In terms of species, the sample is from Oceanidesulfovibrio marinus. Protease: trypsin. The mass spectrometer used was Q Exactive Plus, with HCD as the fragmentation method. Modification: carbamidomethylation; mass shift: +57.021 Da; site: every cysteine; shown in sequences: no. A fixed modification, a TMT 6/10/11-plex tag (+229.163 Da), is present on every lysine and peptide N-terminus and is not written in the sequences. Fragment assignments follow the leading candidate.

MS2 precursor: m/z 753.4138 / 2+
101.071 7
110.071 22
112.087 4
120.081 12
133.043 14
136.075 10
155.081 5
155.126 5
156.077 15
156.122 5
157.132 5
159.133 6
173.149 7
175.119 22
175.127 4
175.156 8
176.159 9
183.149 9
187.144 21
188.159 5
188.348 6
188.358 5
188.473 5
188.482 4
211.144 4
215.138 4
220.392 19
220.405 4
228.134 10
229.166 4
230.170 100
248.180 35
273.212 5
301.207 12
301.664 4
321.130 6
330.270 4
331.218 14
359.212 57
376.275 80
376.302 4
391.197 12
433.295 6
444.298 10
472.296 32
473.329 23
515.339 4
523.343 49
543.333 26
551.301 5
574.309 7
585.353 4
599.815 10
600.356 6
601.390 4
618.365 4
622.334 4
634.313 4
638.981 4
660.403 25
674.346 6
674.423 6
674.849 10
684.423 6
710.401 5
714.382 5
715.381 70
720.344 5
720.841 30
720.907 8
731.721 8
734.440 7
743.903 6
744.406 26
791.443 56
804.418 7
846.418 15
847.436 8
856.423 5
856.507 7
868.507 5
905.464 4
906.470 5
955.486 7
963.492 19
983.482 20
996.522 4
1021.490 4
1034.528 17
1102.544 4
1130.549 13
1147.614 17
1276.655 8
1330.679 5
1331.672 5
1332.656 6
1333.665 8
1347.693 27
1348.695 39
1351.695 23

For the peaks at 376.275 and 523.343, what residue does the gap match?
A residue mass of 147.068, that of phenylalanine (F), matches the observed gap of 147.068.

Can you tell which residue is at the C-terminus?
It is lysine (K).

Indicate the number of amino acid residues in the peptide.
9 residues long.

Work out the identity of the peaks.
230.170 [tag ion] | 376.275 [y_1] | 715.381 [b_5] | 359.212 [b_1] | 791.443 [y_4] | 523.343 [y_2] | 472.296 [b_2] | 543.333 [b_3] | 744.406 [parent-H2O^2] | 660.403 [y_3] | 110.071 [Imm-H] | 983.482 [b_7] | 963.492 [y_6] | 1034.528 [y_7] | 1147.614 [y_8] | 846.418 [b_6] | 331.218 [a_1] | 1130.549 [b_8] | 120.081 [Imm-F] | 444.298 [a_2] | 955.486 [a_7] | 574.309 [y_8^2] | 600.356 [b_4] | 906.470 [y_5] | 515.339 [a_3]

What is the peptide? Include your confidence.
1. ELAGDMHFK - 99%

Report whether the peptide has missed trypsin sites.
Count: 0.